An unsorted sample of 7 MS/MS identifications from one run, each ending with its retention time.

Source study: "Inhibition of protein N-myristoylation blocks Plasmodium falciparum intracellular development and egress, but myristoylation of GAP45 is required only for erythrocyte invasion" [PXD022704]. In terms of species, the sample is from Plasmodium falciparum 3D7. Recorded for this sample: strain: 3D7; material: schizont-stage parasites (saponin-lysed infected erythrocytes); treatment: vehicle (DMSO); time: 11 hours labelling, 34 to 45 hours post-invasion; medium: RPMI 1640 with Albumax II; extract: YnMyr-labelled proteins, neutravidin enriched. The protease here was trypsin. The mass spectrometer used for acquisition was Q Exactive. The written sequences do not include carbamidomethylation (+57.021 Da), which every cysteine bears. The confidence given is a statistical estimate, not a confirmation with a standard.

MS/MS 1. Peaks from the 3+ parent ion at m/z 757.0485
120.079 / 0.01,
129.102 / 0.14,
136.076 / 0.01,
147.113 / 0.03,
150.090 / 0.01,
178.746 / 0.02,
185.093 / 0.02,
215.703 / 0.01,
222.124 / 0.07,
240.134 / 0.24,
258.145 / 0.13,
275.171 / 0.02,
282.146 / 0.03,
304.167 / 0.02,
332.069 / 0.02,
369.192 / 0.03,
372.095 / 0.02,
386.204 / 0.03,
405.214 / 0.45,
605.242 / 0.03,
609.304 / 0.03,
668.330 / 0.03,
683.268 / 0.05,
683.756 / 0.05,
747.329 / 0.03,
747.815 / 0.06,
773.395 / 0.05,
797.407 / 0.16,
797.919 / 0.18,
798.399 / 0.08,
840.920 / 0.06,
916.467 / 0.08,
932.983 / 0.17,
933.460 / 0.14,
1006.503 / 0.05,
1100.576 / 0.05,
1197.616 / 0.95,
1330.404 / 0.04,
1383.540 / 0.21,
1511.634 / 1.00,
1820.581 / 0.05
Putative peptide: EKFPSSPPTTPPSPAKTDEQK 0.99
Ions assigned:
120.079	F immonium
129.102	y(1)-H2O
147.113	y(1)
185.093	internal-PS
240.134	b(2)-H2O
258.145	b(2)
275.171	y(2)
282.146	internal-SPP
386.204	y(3)-H2O
405.214	b(3)
668.330	b(13)-H2O^2
773.395	b(7)
797.407	y(15)^2
840.920	y(16)^2
916.467	y(8)
932.983	y(18)^2
933.460	b(18)^2
1006.503	y(19)^2
1100.576	y(10)
1197.616	y(11)
Eluted at 29.7 min

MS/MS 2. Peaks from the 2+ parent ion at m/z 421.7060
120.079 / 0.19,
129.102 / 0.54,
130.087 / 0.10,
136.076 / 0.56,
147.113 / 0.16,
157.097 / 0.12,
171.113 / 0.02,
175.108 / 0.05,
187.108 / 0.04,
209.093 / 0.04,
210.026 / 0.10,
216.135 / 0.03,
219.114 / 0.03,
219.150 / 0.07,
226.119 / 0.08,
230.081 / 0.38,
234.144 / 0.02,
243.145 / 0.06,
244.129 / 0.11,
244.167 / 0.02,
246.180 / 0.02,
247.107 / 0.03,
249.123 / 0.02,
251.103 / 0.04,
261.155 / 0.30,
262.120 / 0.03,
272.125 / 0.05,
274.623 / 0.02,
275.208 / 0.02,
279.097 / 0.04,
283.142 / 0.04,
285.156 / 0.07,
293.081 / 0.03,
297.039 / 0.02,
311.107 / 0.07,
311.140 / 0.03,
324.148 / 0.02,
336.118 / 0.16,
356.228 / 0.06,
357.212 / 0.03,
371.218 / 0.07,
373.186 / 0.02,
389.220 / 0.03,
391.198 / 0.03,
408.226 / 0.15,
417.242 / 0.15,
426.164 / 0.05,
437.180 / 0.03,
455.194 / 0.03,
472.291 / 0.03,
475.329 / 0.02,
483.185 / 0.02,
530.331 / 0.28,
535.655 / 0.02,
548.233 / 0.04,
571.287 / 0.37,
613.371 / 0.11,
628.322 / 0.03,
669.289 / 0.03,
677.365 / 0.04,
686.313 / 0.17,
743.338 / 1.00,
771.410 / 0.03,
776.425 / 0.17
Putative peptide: VGDYFNK 0.99
Ions assigned:
120.079	F immonium
129.102	a(2)
130.087	y(1)-NH3
136.076	Y immonium
147.113	y(1)
157.097	b(2)
243.145	y(2)-H2O
244.129	a(3)
251.103	internal-DY-CO
261.155	y(2)
262.120	internal-FN
272.125	b(3)
279.097	internal-DY
283.142	internal-YF-CO
311.140	internal-YF
336.118	internal-GDY
391.198	y(3)-NH3
408.226	y(3)
426.164	internal-DYF
483.185	internal-GDYF
571.287	y(4)
669.289	y(5)-NH3
686.313	y(5)
743.338	y(6)
Eluted at 29.0 min

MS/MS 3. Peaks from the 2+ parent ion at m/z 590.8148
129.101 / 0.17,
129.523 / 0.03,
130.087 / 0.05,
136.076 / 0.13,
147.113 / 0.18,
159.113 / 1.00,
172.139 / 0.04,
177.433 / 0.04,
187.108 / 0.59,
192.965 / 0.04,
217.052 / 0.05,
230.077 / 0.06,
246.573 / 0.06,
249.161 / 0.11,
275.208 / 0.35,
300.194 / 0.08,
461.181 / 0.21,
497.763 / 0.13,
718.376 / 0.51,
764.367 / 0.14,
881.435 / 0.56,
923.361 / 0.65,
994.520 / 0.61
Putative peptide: SVLYDNVDKK 0.99
Ions assigned:
129.101	y(1)-H2O
130.087	y(1)-NH3
136.076	Y immonium
147.113	y(1)
159.113	a(2)
187.108	b(2)
230.077	internal-DN
275.208	y(2)
300.194	b(3)
497.763	y(8)^2
718.376	y(6)
881.435	y(7)
994.520	y(8)
Eluted at 23.7 min

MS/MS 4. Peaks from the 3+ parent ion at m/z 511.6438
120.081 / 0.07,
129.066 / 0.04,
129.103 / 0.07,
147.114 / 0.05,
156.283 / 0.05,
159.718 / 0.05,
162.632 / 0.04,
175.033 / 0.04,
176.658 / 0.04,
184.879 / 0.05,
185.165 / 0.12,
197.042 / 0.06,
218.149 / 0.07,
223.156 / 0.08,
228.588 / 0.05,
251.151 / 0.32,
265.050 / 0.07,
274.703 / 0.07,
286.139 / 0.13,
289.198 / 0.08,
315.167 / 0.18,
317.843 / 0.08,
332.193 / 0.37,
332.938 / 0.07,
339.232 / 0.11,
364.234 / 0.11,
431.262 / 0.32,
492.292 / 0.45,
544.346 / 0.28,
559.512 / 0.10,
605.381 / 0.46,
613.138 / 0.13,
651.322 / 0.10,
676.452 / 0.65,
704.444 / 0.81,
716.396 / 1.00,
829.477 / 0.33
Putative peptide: AGILHIVIGDLVNAK 0.99
Ions assigned:
129.066	b(2)
129.103	y(1)-H2O
147.114	y(1)
218.149	y(2)
223.156	internal-LH-CO
251.151	internal-LH
286.139	internal-IGD
315.167	y(3)-NH3
332.193	y(3)
364.234	internal-ILH
431.262	y(4)
492.292	b(5)
544.346	y(5)
605.381	b(6)
676.452	a(7)
704.444	b(7)
716.396	y(7)
829.477	y(8)
Eluted at 90.7 min

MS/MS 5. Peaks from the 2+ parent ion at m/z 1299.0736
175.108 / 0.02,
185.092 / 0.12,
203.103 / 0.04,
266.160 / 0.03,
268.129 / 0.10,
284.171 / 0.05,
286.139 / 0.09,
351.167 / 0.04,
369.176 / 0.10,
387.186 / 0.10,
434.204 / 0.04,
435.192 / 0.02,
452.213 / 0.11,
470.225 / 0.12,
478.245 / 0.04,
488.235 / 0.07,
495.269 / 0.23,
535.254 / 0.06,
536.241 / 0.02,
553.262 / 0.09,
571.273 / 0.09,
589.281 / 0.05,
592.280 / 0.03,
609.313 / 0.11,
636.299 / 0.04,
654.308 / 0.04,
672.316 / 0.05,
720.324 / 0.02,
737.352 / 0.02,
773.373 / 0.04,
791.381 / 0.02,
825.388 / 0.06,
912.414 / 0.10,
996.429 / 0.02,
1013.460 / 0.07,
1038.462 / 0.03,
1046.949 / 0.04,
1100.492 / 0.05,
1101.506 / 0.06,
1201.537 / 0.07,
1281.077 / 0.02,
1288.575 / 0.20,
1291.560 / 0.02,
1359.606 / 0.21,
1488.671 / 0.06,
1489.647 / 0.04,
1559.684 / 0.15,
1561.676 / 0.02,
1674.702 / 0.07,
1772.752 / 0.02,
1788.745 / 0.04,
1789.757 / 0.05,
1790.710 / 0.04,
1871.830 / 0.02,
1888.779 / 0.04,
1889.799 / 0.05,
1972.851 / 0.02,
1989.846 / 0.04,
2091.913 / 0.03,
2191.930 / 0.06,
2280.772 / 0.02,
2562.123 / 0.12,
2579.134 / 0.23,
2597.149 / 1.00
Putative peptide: TTTTTTTTNDAEASTSTSSENPNHK 0.99
Ions assigned:
175.108	a(2)
185.092	b(2)-H2O
203.103	b(2)
266.160	y(2)-H2O
284.171	y(2)
286.139	b(3)-H2O
387.186	b(4)-H2O
478.245	y(4)-NH3
488.235	b(5)-H2O
495.269	y(4)
589.281	b(6)-H2O
592.280	y(5)-NH3
609.313	y(5)
791.381	b(8)-H2O
825.388	y(7)
912.414	y(8)
996.429	y(9)-NH3
1013.460	y(9)
1038.462	b(10)
1100.492	y(10)
1201.537	y(11)
1288.575	y(12)
1291.560	b(13)-H2O
1359.606	y(13)
1488.671	y(14)
1559.684	y(15)
1674.702	y(16)
1772.752	b(18)
1788.745	y(17)
1789.757	y(17) M+1
1871.830	y(18)-H2O
1889.799	y(18)
1972.851	y(19)-H2O
2091.913	y(20)
2597.149	parent
Eluted at 18.3 min

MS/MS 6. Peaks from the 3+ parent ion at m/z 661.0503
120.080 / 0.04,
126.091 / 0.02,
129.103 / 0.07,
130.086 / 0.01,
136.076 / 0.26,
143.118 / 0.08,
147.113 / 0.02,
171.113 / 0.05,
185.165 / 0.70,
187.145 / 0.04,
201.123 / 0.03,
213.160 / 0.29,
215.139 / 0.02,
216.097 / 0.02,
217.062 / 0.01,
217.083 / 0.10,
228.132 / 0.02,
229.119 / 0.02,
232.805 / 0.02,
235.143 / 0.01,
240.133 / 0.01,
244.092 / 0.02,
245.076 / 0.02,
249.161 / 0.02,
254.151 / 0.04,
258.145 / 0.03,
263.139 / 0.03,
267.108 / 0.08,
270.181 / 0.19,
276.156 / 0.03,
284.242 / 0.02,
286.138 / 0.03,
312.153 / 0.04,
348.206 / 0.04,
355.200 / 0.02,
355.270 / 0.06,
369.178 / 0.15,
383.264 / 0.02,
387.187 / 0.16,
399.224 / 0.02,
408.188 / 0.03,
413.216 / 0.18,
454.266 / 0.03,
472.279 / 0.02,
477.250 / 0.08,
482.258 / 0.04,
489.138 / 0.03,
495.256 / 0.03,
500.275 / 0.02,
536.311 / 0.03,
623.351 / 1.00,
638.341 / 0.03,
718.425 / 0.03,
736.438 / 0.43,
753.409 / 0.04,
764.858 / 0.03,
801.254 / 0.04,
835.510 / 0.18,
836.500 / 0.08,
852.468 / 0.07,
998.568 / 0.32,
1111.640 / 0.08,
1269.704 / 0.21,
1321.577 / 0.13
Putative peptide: VLGIDTIGTLYVLPLHEK 0.99
Ions assigned:
129.103	y(1)-H2O
130.086	y(1)-NH3
136.076	Y immonium
143.118	internal-LG-CO
147.113	y(1)
171.113	internal-LG
185.165	a(2)
187.145	internal-TI-CO
201.123	internal-ID-CO
213.160	b(2)
215.139	internal-TI
217.083	internal-DT
229.119	internal-ID
235.143	internal-YV-CO
258.145	y(2)-H2O
263.139	internal-YV
267.108	internal-HE
270.181	b(3)
276.156	y(2)
286.138	internal-GID
348.206	internal-PLH
355.270	a(4)
383.264	b(4)
387.187	internal-GIDT
399.224	internal-LGID
413.216	y(3)
477.250	internal-PLHE
623.351	y(5)
718.425	y(6)-H2O
736.438	y(6)
835.510	y(7)
998.568	y(8)
1111.640	y(9)
Eluted at 87.9 min

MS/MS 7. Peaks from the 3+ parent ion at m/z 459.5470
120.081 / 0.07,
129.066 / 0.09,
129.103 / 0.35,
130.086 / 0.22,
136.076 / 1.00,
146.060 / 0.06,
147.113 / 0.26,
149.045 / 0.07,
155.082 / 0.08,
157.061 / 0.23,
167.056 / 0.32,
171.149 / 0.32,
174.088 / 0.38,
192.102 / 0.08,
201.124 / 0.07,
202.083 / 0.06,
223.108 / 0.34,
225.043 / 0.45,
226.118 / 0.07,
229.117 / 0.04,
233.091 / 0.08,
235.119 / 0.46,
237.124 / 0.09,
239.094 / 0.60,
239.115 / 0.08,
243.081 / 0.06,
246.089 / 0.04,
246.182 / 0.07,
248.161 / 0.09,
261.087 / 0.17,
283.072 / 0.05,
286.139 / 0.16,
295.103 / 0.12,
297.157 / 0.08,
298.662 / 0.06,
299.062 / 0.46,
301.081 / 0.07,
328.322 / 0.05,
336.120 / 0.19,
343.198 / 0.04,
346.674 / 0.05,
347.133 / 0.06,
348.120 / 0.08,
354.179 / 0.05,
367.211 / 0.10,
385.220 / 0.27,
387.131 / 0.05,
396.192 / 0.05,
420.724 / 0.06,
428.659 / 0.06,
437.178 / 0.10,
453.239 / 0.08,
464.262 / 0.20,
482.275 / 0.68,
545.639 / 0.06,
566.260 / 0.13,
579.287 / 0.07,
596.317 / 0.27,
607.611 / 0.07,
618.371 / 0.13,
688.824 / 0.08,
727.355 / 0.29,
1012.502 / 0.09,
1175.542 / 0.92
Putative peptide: NSYGDLMNPHTK 0.99
Ions assigned:
129.103	y(1)-H2O
130.086	y(1)-NH3
136.076	Y immonium
147.113	y(1)
174.088	a(2)
201.124	internal-DL-CO
202.083	b(2)
229.117	internal-DL
235.119	internal-PH
239.115	internal-HT
246.089	internal-MN
248.161	y(2)
286.139	internal-GDL
298.662	y(5)^2
336.120	internal-YGD
347.133	b(3)-H2O
348.120	b(3)-NH3
367.211	y(3)-H2O
385.220	y(3)
420.724	y(7)^2
464.262	y(4)-H2O
482.275	y(4)
579.287	y(5)-NH3
596.317	y(5)
727.355	y(6)
1175.542	y(10)
Eluted at 31.4 min